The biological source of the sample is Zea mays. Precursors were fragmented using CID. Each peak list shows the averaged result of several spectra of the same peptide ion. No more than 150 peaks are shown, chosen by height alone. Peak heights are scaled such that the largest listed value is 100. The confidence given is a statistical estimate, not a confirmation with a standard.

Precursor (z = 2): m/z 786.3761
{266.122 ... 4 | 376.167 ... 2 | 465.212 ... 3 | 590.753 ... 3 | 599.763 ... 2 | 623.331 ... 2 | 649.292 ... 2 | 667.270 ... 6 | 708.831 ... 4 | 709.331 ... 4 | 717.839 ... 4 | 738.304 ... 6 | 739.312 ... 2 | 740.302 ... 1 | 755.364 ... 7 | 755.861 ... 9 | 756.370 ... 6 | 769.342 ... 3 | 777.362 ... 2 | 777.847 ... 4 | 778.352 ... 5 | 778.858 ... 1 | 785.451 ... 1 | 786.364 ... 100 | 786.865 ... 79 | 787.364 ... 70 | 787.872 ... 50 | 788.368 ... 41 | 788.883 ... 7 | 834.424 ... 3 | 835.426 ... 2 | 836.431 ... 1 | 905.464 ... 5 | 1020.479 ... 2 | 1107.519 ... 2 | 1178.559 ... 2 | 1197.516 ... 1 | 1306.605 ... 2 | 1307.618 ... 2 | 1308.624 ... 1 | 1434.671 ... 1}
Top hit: HQQASDAPNTFVEK [confident]
Modified residues: none
Formula: C67H102N20O24
Cleavages seen: 9 of 13
Ions assigned:
786.36: precursor^2+
786.87: precursor^2+ isotope
787.36: precursor^2+ 2nd isotope
787.87: precursor^2+ 3rd isotope
667.27: b6
738.30: b7
905.46: y8
778.35: precursor-NH3^2+ isotope
709.33: y13-NH3^2+
708.83: y13-H2O^2+
717.84: y13^2+
266.12: b2
777.85: precursor-NH3^2+
465.21: b4
834.42: y7
590.75: b11-NH3^2+
739.31: b7 isotope
1020.48: y9
1306.61: y12
777.36: precursor-H2O^2+
1307.62: y12 isotope
835.43: y7 isotope
376.17: b3-H2O
1107.52: y10
1178.56: y11
623.33: y5
1308.62: y12 2nd isotope
778.86: precursor-NH3^2+ 2nd isotope
1197.52: b11
836.43: y7 2nd isotope
740.30: b7 2nd isotope
1434.67: y13